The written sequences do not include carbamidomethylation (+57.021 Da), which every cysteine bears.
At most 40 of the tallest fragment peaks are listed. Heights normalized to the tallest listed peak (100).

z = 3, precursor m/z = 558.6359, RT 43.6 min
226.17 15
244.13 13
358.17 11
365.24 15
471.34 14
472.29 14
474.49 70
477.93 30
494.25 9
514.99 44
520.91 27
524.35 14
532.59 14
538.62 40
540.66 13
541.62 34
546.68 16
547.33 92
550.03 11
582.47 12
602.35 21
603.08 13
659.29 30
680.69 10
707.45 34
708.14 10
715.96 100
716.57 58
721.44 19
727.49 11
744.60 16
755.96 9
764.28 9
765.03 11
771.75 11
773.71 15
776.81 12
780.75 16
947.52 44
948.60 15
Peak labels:
  365.24 y3
  494.25 y4
  721.44 y6
  947.52 y8
  474.49 y8 2+
  538.62 y9 2+
  602.35 y10 2+
  659.29 y11 2+
  715.96 y12 2+
  780.75 y13 2+
  520.91 y13 3+
  244.13 b2
  358.17 b3
  471.34 b4
  727.49 b6
  226.17 b2-H2O
  948.60 y8 13C
Peptide call: NENLKKPEVQEAFK
Est. probability: 99%
Other candidates: none found
Mass error: +4.4 ppm; Matched intensity: 48%; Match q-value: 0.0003; Observed mass: 1672.886 Da

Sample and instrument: Sample conditions: material: root nodule bacteroids. Digestion enzyme: trypsin. Data were collected with CID fragmentation on LTQ Orbitrap. Expect fragment mass errors of up to 0.5 m/z.